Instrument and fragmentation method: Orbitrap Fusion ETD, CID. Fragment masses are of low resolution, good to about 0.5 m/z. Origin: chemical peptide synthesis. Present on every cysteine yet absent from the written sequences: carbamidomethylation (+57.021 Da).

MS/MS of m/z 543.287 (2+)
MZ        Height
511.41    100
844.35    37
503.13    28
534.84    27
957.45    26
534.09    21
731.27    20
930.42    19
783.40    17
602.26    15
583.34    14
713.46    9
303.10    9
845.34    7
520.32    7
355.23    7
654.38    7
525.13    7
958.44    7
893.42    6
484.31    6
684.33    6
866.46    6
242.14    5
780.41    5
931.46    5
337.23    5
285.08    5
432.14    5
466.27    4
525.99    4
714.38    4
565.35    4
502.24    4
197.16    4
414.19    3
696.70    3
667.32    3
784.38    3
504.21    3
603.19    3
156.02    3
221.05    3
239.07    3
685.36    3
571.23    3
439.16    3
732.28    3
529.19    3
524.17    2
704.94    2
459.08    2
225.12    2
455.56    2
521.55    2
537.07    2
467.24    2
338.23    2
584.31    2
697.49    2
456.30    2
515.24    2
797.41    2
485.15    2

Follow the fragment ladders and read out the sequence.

The precursor at m/z 543.287, charge 2+, has a neutral mass of 1084.559 Da.

We read the y series from the C-terminus, starting from water plus a proton (19.018):
y1 156.02: +137.00 = H
y2 303.10: +147.08 = possibly F, or M(+15.99)
y3 432.14: +129.04 = E
y4 503.13: +70.99 = A
y5 602.26: +99.13 = V
y6 731.27: +129.01 = E
y7 844.35: +113.08 = L/I
y8 957.45: +113.10 = L/I
How far from the last y ion to MH+? 128.12 = K/Q

b ladder as read from the N-terminus, with a proton (1.007) as the base:
b2 242.14: +241.13 = a mass that would fit K/Q + L/I
b3 355.23: +113.09 = L/I
b4 484.31: +129.08 = E
b5 583.34: +99.03 = V
b6 654.38: +71.04 = A
b7 783.40: +129.02 = E
b8 930.42: +147.02 = possibly F, or M(+15.99)
What is left from the last b ion to MH+ less water: 137.14 = H

These steps get as far as (K/Q)LLEVAE[147.02]H, leaving the gaps open. L = Leu or Ile.

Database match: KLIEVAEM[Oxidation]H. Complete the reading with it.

The gap of 147.02 is M[Oxidation], calculated 147.035.
Total: 1084.559 Da calculated, 1084.559 Da from the precursor.

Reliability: 0.99
Explained peaks:
y1+	156.02
b2-NH3+	225.12
b2+	242.14
y2-H2O+	285.08
y2+	303.10
b3-H2O+	337.23
b3+	355.23
y3+	432.14
a4+	456.30
b4-H2O+	466.27
b4+	484.31
y4-H2O+	485.15
y4+	503.13
y4+ isotope	504.21
prec-H2O++	534.09
b5-H2O+	565.35
b5+	583.34
y5+	602.26
y5+ isotope	603.19
b6+	654.38
y6+	731.27
y6+ isotope	732.28
b7+	783.40
b7+ isotope	784.38
y7+	844.35
y7+ isotope	845.34
b8+	930.42
b8+ isotope	931.46
y8+	957.45
y8+ isotope	958.44